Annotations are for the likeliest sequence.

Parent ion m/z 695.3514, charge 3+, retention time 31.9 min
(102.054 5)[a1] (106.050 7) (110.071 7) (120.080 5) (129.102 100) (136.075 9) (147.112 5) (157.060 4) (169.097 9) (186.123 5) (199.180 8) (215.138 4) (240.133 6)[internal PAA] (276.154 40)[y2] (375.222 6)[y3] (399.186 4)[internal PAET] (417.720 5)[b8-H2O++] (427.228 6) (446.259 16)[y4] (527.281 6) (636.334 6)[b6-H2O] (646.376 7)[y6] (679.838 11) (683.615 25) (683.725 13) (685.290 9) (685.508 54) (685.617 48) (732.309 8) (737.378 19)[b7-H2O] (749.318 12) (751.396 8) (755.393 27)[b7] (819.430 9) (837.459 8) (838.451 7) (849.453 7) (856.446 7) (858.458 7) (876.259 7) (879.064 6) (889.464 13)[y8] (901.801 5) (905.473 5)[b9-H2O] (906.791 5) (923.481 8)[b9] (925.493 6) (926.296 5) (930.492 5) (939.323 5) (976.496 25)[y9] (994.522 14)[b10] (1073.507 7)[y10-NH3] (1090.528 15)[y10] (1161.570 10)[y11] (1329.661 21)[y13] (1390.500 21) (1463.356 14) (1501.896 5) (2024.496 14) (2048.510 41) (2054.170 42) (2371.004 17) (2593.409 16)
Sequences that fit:
- EVKPAETPAANSDQTVAVKE (probable)
Mods: none
Formula: C88H146N24O34
Explained intensity: 29%
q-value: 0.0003
From protein: Brain acid soluble protein 1 (BASP1, P80724)
Residues: 208-227
Taxon: Bos taurus
Order not fixed by the main ion series: E1-T7, P8-A9, D13-Q14, T15-V16, K19-E20

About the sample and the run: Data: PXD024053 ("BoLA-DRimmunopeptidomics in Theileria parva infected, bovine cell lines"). Taxon: Bos taurus. Immunopeptidomics of Theileria parva-infected bovine lymphocyte cell lines with defined BoLA genotypes, to identify parasite peptides presented by BoLA-I and BoLA-DR as candidate T-cell antigens. These runs hold BoLA-DR (ILA-21) eluted peptides from individual cell lines, split into pooled odd and even HPLC fractions. There was no protease digestion in this experiment.